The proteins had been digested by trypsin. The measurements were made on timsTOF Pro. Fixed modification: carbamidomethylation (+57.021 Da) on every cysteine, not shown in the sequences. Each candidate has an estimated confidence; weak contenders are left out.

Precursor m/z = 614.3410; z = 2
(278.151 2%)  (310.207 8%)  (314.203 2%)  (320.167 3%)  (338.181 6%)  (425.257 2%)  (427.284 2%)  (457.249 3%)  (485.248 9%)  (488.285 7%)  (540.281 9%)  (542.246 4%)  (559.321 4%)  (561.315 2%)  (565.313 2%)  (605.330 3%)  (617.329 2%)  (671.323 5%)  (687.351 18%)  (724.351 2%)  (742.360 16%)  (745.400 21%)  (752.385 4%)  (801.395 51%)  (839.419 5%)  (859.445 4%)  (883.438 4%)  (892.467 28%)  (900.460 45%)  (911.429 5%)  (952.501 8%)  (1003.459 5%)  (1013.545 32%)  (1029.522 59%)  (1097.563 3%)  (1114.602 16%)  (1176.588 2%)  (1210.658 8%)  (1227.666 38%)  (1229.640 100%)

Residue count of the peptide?
10 residues.

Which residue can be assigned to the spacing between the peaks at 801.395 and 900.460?
A residue mass of 99.068, that of valine (V), matches the observed gap of 99.065.

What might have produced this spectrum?
ITIVNFDLHR [99%]

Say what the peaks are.
y6+ (801.40) | y7+ (900.46) | p+ (1227.67) | y8+ (1013.55) | y5+ (687.35) | y9+ (1114.60) | y4+ (540.28) | b3-H2O+ (310.21) | y7-NH3+ (883.44) | y9-NH3+ (1097.56) | p-H2O++ (605.33) | b4+ (427.28) | TIV internal (314.20) | y3+ (425.26)

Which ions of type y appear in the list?
y3, y4, y5, y6, y7, y8 and y9.